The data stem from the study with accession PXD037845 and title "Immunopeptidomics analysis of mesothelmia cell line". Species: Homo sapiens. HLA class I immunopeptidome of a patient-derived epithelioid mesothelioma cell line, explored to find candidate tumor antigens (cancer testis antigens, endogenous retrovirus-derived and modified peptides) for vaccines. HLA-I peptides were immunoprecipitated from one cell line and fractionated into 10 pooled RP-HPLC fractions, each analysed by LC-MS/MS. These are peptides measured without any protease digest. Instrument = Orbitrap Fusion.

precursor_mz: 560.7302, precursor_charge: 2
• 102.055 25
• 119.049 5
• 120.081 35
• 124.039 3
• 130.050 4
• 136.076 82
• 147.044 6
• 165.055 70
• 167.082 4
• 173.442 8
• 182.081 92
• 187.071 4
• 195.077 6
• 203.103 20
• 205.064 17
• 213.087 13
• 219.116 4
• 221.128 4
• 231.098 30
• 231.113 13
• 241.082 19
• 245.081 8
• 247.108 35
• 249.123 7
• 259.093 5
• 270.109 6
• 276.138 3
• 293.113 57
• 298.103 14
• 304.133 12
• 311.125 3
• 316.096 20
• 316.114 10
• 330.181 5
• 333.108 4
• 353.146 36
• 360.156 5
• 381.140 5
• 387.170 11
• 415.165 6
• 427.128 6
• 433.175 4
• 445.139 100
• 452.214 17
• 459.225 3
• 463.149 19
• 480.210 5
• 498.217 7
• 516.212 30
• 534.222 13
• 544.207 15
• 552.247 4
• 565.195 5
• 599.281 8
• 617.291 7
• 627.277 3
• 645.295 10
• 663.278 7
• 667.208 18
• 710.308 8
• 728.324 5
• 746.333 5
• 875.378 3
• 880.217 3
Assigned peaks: 182.081 (y1), 311.125 (y2), 259.093 (b2), 316.114 (b3), 463.149 (b4), 293.113 (y2-H2O), 241.082 (b2-H2O), 298.103 (b3-H2O), 445.139 (b4-H2O), 498.217 (b5-CH4SO), 544.207 (b5-H2O), 746.333 (b7-CH4SO), 875.378 (b8-CH4SO), 102.055 (a1), 231.098 (a2), 187.071 (internal EG), 205.064 (internal GM(ox)), 221.128 (internal FT-CO), 231.113 (internal FT-H2O), 249.123 (internal FT), 304.133 (internal GM(ox)V), 433.175 (internal EGM(ox)V), 120.081 (Imm-F), 136.076 (Imm-Y)
Top candidate: EEGM(ox)VFTEY
P(correct): 99%
Competing matches: nothing close
Theoretical neutral mass: 1119.4430 Da
Precursor error: +2.5 ppm
Explained intensity: 57%
Bonds covered: 5 of 8
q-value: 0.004
Protein match: Tyrosine-protein phosphatase non-receptor type 14 (PTPN14, Q15678)
Residues: 905-913
Taxon: Homo sapiens